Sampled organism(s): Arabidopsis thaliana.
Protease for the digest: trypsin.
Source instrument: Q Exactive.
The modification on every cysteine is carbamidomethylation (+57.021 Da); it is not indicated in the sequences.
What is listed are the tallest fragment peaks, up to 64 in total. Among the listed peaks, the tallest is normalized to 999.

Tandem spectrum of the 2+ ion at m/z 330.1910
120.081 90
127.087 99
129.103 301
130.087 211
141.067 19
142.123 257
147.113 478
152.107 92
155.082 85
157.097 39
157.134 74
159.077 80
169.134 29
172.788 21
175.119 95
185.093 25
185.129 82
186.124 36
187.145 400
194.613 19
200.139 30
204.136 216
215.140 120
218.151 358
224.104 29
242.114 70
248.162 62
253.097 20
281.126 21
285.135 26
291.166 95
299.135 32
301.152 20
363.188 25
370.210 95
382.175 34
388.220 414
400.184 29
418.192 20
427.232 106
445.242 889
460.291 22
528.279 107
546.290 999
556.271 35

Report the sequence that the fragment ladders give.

Converting the precursor at m/z 330.1910 (2+) to neutral mass gives 658.367 Da.

y ladder (C-terminus first), start = water + proton (19.018):
y1 147.113: +128.095 = K
y2 204.136: +57.023 = G
y3 291.166: +87.030 = S
y4 388.220: +97.054 = P
y5 445.242: +57.022 = G
y6 546.290: +101.048 = T
Whole peptide (MH+) minus the last y ion: 113.08 = L/I

The matched sequence, ITGPSGK, has a theoretical mass of 658.365 Da. Caveat: nothing in these steps tells L from I.

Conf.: 99%
Interpreted peaks:
127.087  int(GP-CO)
129.103  y1-H2O
130.087  y1-NH3
141.067  int(TG-H2O)
147.113  y1
155.082  int(GP)
157.097  int(PS-CO)
159.077  int(TG)
185.093  int(PS)
186.124  y2-H2O
187.145  a2
194.613  y4(2+)
204.136  y2
215.140  b2
224.104  int(GPS-H2O)
242.114  int(GPS)
291.166  y3
299.135  int(GPSG)
370.210  y4-H2O
388.220  y4
427.232  y5-H2O
445.242  y5
528.279  y6-H2O
546.290  y6